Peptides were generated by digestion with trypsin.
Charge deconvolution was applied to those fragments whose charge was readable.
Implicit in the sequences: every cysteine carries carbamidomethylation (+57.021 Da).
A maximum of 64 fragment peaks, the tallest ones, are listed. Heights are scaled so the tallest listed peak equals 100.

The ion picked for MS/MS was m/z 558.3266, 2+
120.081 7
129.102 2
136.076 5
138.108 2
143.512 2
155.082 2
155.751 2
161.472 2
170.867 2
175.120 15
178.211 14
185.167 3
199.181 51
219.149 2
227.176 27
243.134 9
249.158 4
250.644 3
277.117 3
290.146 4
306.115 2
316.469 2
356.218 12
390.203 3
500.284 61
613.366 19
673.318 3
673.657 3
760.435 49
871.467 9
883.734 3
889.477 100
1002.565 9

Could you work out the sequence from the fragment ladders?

The neutral mass is 1114.639 Da for the 2+ precursor at m/z 558.3266.

From a start of water plus a proton (19.018), the y ions read from the C-terminal end:
y1 175.120: +156.102 = R
y2 290.146: +115.026 = tentatively D
y4 500.284: +210.138 = a gap that could be L/I + P
y5 613.366: +113.082 = L/I
y6 760.435: +147.069 = F
y7 889.477: +129.042 = E
y8 1002.565: +113.088 = L/I
How far from the last y ion to MH+? 113.08 = L/I

From the N-terminus, the b series, with one proton (1.007) as its origin:
b2 227.176: +226.169 = tentatively L/I + L/I
b3 356.218: +129.042 = E

Sequence with mass gaps: LLEFL[gap 210.138][gap 115.026]R. Each L may be isoleucine.

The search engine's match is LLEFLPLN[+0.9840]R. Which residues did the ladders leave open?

210.138: PL, 210.137 by calculation
115.026: N[+0.9840], 115.027 by calculation
Total: 1114.639 Da calculated, 1114.639 Da from the precursor.

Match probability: 99%
What each peak is:
- y7, 889.48
- y4, 500.28
- a2, 199.18
- y6, 760.44
- b2, 227.18
- y5, 613.37
- y1, 175.12
- b3, 356.22
- y8, 1002.57
- LE internal, 243.13
- y7-H2O, 871.47
- F immonium, 120.08
- y2, 290.15
- EF internal, 277.12
- LEF internal, 390.20
- y4²⁺, 250.64